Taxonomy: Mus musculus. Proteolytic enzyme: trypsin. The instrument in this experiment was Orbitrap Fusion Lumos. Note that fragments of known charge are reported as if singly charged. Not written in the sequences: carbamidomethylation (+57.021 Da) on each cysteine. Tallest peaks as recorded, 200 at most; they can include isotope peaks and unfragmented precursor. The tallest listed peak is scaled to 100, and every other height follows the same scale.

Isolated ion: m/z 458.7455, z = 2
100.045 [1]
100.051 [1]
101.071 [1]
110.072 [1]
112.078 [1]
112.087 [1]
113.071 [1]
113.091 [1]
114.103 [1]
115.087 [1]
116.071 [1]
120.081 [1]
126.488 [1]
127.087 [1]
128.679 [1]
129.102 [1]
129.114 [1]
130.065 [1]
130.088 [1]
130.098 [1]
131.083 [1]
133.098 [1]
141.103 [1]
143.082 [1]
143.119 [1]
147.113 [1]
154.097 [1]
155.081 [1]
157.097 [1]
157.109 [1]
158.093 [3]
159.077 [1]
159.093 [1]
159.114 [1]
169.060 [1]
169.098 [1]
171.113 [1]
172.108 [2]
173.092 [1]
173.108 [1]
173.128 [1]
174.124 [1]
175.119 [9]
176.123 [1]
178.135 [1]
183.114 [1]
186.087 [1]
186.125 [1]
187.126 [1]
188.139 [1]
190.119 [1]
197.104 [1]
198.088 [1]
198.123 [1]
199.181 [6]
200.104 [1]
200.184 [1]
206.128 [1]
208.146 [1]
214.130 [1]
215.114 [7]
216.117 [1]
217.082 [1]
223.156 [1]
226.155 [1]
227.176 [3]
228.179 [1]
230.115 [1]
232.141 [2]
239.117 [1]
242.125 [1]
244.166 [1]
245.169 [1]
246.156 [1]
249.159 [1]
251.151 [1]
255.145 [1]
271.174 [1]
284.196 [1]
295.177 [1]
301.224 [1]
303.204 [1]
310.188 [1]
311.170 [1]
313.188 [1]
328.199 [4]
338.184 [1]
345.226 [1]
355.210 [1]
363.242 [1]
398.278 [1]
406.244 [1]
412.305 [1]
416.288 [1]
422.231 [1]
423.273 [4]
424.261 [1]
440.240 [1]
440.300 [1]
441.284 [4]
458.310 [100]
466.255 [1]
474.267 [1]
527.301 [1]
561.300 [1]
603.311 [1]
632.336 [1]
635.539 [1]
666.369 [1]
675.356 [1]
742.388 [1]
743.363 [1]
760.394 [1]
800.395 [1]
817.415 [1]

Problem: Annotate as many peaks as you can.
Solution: y1 +R = 175.119; y2 +A = 246.156; y3 +V = 345.226; y4 +E = 474.267; y5 +S = 561.300; y6 +A = 632.336; y7 +Q = 760.394; y8 +G = 817.415; b2 +VG = 157.097; y1-H2O = 157.109; y1-NH3 = 158.093; y3-NH3 = 328.199; y7-H2O = 742.388; y7-NH3 = 743.363; y8-NH3 = 800.395; b4-H2O = 338.184; a2 = 129.102; imm Q = 101.071; imm R-NH3 = 112.087; imm R = 129.114; imm R-NH3 iso1 = 113.091; y1 iso1 = 176.123

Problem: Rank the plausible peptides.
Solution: VGQASEVAR (prob. 0.99)

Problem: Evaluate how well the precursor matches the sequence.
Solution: The computed m/z is 458.7460; the error is therefore -1.0 ppm.

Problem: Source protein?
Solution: Cell division cycle 5-like protein (Cdc5l, Q6A068), residues 313 to 321; the same sequence is also encoded elsewhere (other genes: 5).

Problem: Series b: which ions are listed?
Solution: b2.

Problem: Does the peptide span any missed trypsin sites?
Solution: No missed cleavages.